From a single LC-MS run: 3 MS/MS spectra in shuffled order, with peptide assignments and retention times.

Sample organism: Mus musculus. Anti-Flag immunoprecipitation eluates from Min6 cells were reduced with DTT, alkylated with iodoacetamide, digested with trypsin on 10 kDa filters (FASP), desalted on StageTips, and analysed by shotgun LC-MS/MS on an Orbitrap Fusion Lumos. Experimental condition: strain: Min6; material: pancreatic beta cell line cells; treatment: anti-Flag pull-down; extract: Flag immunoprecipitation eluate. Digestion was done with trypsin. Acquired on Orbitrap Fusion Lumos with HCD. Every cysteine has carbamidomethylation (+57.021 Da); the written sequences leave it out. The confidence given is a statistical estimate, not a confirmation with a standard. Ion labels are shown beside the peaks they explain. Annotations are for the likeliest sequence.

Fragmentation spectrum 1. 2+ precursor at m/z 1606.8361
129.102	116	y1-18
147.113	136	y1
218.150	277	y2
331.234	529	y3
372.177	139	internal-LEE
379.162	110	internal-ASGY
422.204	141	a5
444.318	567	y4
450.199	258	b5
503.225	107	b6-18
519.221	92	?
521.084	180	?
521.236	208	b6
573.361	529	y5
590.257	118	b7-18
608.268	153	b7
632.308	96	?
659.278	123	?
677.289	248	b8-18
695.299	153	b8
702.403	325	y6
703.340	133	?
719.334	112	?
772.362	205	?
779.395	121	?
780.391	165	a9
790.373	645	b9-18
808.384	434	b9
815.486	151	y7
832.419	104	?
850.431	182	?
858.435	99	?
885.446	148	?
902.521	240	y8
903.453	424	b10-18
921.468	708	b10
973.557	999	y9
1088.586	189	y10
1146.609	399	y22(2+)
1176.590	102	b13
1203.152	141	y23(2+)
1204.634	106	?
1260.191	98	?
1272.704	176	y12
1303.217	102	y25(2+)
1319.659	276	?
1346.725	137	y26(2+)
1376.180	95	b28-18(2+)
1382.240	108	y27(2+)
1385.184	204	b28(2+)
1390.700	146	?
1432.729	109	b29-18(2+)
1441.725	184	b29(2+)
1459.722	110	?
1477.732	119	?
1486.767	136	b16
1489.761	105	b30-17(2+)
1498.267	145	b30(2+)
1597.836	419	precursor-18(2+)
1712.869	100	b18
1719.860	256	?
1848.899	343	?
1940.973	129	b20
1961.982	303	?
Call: AASGYASSLLPSAGPRPEVEALDASLEELLAK
Chance of being right: 99%
RT (min): 105.2

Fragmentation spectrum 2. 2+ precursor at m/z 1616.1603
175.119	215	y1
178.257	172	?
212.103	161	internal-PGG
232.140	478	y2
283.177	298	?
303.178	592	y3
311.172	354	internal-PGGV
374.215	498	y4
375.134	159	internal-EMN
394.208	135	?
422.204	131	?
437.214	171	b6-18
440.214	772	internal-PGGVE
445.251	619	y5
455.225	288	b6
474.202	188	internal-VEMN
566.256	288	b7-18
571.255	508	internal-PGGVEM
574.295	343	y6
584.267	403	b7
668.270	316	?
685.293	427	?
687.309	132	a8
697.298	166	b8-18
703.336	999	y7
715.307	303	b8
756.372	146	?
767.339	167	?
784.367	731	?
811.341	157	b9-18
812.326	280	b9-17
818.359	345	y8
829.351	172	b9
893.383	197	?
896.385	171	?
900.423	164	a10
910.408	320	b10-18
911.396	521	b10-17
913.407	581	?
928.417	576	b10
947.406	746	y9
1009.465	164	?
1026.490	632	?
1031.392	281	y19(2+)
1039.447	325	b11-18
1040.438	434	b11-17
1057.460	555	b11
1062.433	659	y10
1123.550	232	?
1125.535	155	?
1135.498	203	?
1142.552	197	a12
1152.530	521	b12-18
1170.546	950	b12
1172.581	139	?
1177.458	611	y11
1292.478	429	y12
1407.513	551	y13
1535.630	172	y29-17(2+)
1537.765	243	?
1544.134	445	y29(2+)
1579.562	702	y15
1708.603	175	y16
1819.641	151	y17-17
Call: GSPGGVEMNVELPQQEGDDDDDEDEEAAAGR
Chance of being right: 99%
RT (min): 77.6

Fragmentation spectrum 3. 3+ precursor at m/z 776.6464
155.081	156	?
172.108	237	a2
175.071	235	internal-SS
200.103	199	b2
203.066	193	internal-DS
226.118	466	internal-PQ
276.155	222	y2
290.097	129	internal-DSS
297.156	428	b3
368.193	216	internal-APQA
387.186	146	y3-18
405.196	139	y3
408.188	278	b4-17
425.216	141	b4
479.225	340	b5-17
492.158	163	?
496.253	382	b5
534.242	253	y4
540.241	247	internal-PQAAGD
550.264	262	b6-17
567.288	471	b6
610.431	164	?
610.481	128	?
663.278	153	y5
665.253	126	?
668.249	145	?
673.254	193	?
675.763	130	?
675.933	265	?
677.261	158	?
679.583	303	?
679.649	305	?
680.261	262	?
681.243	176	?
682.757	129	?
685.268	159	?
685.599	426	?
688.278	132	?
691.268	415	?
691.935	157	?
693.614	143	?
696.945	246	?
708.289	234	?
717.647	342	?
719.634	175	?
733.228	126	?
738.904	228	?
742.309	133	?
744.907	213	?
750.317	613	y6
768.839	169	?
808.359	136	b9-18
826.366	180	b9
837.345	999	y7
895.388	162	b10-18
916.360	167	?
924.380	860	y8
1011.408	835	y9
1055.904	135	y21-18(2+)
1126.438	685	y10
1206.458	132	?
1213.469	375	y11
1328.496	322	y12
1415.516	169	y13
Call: QAPQAAGDSSSDSDSSSSEEEEK
Chance of being right: 99%
RT (min): 13.9